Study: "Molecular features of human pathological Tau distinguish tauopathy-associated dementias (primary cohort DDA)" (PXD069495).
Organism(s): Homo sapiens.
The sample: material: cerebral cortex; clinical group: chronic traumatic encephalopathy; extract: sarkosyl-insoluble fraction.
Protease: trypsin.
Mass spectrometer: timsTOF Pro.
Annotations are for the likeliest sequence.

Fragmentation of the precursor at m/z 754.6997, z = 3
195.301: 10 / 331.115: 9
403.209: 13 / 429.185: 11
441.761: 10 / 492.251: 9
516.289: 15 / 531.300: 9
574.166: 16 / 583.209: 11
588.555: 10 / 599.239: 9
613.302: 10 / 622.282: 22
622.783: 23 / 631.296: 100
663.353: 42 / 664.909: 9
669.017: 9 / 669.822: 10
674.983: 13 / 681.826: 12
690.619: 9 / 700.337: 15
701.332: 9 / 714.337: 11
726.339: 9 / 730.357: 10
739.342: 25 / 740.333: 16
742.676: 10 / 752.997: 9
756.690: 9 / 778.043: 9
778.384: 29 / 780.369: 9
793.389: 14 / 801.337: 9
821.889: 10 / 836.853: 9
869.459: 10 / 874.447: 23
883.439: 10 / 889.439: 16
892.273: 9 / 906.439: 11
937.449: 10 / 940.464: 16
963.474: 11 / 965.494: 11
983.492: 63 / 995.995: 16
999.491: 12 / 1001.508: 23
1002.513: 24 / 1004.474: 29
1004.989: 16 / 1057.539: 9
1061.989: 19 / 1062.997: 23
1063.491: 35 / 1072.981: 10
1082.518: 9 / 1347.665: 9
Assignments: 403.21 y3, 429.19 b4, 492.25 b10-H2O++, 516.29 y4, 613.30 b6, 622.28 y10-H2O++, 622.78 y10-NH3++, 631.30 y10++, 663.35 y5, 669.82 b13-H2O++, 681.83 y11++, 700.34 b7, 778.38 y6, 906.44 y7, 983.49 b10-H2O, 1001.51 b10, 1002.51 b10 iso1
Proposed peptides:
* YGAHLASISTPEEQDFINNR: confident
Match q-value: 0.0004 | Protein: Brevican core protein (BCAN, Q96GW7) | Residues: 719-738 | Precursor neutral mass: 2261.077 Da | Termini: one end was not made by the enzyme | Stretches of unproven order: Y1-H4, L5-A6, I8-S9, P11-E13, N18-R20